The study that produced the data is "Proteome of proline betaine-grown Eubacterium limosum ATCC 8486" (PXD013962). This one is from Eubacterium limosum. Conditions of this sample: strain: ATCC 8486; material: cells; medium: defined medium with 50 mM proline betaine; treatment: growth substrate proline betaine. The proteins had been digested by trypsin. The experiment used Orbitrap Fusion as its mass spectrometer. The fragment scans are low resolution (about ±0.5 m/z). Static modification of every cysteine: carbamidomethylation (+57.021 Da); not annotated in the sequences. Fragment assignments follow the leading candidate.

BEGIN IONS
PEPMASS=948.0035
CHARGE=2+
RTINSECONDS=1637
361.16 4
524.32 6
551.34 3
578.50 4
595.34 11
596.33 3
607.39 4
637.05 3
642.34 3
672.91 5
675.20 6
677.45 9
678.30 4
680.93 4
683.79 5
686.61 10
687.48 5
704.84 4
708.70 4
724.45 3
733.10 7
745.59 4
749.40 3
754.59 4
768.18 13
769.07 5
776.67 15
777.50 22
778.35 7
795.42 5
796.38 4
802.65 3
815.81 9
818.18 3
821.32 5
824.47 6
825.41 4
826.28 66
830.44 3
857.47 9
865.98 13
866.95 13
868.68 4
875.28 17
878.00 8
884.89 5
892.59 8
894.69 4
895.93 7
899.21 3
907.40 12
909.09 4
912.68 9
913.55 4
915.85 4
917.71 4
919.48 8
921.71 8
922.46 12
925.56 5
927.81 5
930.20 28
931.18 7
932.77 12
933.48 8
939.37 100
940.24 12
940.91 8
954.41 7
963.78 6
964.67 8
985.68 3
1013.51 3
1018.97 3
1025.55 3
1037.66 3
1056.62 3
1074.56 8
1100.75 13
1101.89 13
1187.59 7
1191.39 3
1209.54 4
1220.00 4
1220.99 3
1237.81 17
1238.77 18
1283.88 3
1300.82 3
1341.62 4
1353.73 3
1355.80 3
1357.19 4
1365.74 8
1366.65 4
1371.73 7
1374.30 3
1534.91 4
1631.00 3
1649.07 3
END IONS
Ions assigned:
524.32	y4
595.34	y5 +A
708.70	y6 +I
892.59	y8 +AL
963.78	y9 +A
1100.75	y10 +H
1237.81	y11 +H
1365.74	y12 +Q
776.67	y14²⁺ +SV
826.28	y15²⁺ +V
795.42	b7
1074.56	b10 +HAA
1187.59	b11 +L
1300.82	b12 +I
1371.73	b13 +A
686.61	b13²⁺
578.50	y5-NH3
777.50	b7-H2O
1056.62	b10-H2O
1353.73	b13-H2O
1631.00	b15-NH3
939.37	precursor-H2O²⁺
596.33	y5 13C
1366.65	y12 13C
Peptide call: EDVSVQHHAALIAYLTK
Estimated probability: 99%
Elemental formula: C85H135N23O26 | Monoisotopic mass: 1893.9949 Da | Mass error: -1.3 ppm | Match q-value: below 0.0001